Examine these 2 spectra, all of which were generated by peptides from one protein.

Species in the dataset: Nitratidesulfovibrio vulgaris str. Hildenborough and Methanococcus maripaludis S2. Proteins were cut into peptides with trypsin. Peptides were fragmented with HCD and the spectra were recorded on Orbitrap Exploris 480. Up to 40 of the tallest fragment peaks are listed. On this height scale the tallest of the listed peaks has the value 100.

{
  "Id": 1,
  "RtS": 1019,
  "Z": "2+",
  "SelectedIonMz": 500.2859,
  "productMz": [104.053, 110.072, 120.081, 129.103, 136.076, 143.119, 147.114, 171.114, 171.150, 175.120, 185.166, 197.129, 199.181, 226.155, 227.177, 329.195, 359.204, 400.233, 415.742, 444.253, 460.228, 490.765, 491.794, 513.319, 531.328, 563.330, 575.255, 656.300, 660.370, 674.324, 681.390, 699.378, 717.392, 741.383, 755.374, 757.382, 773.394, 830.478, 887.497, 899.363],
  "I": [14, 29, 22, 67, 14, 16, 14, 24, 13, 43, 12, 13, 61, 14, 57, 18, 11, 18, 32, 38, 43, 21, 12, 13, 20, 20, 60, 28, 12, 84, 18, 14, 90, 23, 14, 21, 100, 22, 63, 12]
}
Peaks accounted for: 175.120 [y1], 460.228 [y4], 575.255 [y5], 674.324 [y6], 773.394 [y7], 227.177 [b2], 199.181 [a2]
Matches:
- LLVVDGNNR	0.99
Another precursor seems to contribute: LGLGEIRDK, charge 2, m/z 500.80; its peaks: 147.114 [y1], 171.114 [b2], 531.328 [y4], 660.370 [y5], 717.392 [y6], 830.478 [y7], 887.497 [y8]

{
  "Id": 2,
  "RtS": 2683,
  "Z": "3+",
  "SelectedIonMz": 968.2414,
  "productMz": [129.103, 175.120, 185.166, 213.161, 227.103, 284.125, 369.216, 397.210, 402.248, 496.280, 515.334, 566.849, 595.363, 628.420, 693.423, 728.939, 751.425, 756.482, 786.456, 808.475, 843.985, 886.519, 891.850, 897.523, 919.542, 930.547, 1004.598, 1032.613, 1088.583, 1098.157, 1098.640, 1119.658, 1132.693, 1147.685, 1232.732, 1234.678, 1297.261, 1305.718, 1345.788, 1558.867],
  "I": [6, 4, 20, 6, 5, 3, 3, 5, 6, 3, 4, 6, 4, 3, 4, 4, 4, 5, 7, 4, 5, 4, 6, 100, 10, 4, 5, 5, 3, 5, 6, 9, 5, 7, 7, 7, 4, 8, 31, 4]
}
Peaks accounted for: 175.120 [y1], 402.248 [y4], 515.334 [y5], 628.420 [y6], 756.482 [y7], 919.542 [y8], 1032.613 [y9], 1119.658 [y10], 1234.678 [y11], 1305.718 [y12], 751.425 [y14²⁺], 1558.867 [y15], 843.985 [y16²⁺], 1098.157 [y21²⁺], 1147.685 [y22²⁺], 1232.732 [y24²⁺], 1297.261 [y25²⁺], 1345.788 [y26²⁺], 897.523 [y26³⁺], 930.547 [y27³⁺], 213.161 [b2], 496.280 [b5], 185.166 [a2], 227.103 [internal PE], 284.125 [internal PEG], 397.210 [internal PEGI]
Matches:
- LVPEGIVGRVPVKGPVADSLYQLIGGLR	0.99

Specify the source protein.
Inosine-5'-monophosphate dehydrogenase (guaB, Q72D85, Nitratidesulfovibrio vulgaris).

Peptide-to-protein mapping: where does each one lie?
LLVVDGNNR (182-190), LVPEGIVGRVPVKGPVADSLYQLIGGLR (409-436).

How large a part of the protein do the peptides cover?
covered=37; length=485 residues; coverage=8%